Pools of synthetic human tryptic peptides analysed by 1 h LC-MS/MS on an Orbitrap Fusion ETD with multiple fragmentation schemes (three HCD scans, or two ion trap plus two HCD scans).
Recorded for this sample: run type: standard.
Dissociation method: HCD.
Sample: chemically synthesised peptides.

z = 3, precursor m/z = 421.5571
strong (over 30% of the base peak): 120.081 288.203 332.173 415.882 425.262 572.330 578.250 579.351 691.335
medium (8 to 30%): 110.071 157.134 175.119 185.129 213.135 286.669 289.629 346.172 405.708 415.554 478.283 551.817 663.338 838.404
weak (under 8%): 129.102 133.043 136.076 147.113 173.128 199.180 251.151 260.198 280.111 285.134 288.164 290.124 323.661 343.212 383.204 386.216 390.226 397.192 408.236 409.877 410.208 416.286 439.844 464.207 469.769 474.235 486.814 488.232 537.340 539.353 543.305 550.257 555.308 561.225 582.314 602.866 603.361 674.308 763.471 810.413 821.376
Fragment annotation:
mz,ion
110.071,imm H
120.081,imm F
133.043,a1
175.119,y1
213.135,y3++
251.151,internal HI
280.111,a2
285.134,internal FH
286.669,y4++
288.203,y2
289.629,b4++
343.212,y5++
346.172,b5++
408.236,y3-NH3
415.554,prec-H2O+++
415.882,prec-NH3+++
425.262,y3
464.207,b3
469.769,y7-NH3++
478.283,y7++
488.232,b7++
543.305,y8-NH3++
550.257,a4
551.817,y8++
555.308,y4-NH3
561.225,b4-NH3
572.330,y4
578.250,b4
663.338,a5
674.308,b5-NH3
691.335,b5
810.413,a6
821.376,b6-NH3
838.404,b6
Leading candidate: C[Carbamidomethyl]FRNLFHIR (prob. 99%)
Molecular formula: C57H87N19O12S; Mass error: -0.6 ppm; Explained intensity: 71%; Bonds covered: 8 of 8; Measured neutral mass: 1261.649 Da